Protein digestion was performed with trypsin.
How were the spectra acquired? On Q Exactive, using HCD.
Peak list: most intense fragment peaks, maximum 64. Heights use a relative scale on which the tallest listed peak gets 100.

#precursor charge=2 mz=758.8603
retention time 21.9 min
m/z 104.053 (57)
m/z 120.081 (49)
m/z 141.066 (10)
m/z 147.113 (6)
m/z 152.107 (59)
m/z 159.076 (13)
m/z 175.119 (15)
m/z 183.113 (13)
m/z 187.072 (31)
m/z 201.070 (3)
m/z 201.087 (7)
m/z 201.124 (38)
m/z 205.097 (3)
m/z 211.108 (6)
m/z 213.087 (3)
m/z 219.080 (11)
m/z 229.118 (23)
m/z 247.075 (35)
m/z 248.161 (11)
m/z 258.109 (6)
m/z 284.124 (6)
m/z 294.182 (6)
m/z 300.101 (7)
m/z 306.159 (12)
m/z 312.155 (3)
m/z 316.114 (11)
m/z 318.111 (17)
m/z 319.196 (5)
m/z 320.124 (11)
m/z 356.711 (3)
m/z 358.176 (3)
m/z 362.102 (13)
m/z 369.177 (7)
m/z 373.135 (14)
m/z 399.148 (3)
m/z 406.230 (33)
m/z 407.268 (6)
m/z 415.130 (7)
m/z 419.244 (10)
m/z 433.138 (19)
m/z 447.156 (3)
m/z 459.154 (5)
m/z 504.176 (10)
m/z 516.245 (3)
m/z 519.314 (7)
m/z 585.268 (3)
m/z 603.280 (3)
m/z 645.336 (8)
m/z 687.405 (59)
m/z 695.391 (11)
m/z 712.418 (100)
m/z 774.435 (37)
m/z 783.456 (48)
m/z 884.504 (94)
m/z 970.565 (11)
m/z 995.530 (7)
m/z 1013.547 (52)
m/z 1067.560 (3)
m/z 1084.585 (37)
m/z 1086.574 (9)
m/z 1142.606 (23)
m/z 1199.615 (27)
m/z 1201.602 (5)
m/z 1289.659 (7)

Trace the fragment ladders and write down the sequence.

For the precursor at m/z 758.8603 in charge state 2+, the neutral mass is 1515.706 Da.

Start at 19.018 (water plus a proton) and follow the y series from the C-terminus:
y1 175.119: +156.101 = R
y2 306.159: +131.040 = M
y3 419.244: +113.085 = L/I
y5 712.418: +293.174 = a gap that may be H + R (this step gives no order)
y6 783.456: +71.038 = A
y7 884.504: +101.048 = T
y8 1013.547: +129.043 = E
y9 1084.585: +71.038 = A
y10 1199.615: +115.030 = D
Intact peptide (MH+) less the final y ion: 317.10 = an unresolved gap

The b ions, taken from the N-terminus, build up from a proton (1.007):
b? 187.072: +186.065 = a gap that may be W, or A + D, or E + G (this step gives no order)
b? 318.111: +131.039 = M
b? 433.138: +115.027 = D
b? 504.176: +71.038 = A

From these steps alone: [gap 186.065]MDAETA[gap 293.174]LMR. Read L as L or I.

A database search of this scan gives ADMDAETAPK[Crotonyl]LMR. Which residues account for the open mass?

- AD: calculated 186.064, observed 186.065
- PK[Crotonyl]: calculated 293.174, observed 293.174
The peptide's calculated mass is 1515.706 Da.

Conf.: 0.99
Fragment assignments:
712.42	y5
884.50	y7
104.05	immonium M
1013.55	y8
783.46	y6
1084.59	y9
247.08	int. DM
187.07	b2
1199.62	y10
433.14	b4
318.11	b3
175.12	y1
362.10	int. DMD
159.08	a2
306.16	y2
219.08	int. DM-CO
316.11	int. DAE
695.39	y5-NH3
419.24	y3
504.18	b5
995.53	y8-H2O
300.10	b3-H2O
201.09	int. AE
415.13	b4-H2O
294.18	int. PK[Crotonyl]
407.27	int. PK[Crotonyl]L
1067.56	y9-NH3
447.16	int. MDAE